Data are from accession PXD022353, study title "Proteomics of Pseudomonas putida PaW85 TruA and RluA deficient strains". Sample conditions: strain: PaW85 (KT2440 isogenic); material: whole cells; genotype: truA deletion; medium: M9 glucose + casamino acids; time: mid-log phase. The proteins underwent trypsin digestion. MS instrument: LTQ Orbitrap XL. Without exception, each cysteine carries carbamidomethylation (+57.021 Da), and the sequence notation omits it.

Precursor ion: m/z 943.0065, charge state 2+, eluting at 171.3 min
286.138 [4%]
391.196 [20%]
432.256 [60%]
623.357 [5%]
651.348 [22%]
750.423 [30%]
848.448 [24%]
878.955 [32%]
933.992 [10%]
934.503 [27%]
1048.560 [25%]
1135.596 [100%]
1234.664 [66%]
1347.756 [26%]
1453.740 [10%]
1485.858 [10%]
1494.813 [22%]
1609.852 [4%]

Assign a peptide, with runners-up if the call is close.
KFDFLVSSLSITDERK (prob. 0.85) / KFDFIVSSLSITDERK (prob. 0.10)
The sequence fits with Ile and with Leu.

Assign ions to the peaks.
1135.60 y10, 1234.66 y11, 432.26 y3, 878.96 y15(2+), 750.42 b6, 934.50 parent-17(2+), 1347.76 y12, 1048.56 y9, 848.45 y7, 1494.81 y13, 651.35 b5, 391.20 b3, 1453.74 b13, 933.99 parent-18(2+), 623.36 a5, 1609.85 y14

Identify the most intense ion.
m/z 1135.596: y10, the last 10 residues (SSLSITDERK), charge 1+.

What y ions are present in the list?
y3, y7, y9, y10, y11, y12, y13, y14 and y15.

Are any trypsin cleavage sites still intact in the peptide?
missed=2; after K1 and R15.

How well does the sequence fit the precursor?
Referenced to the computed m/z of 943.0069, the error is -0.4 ppm.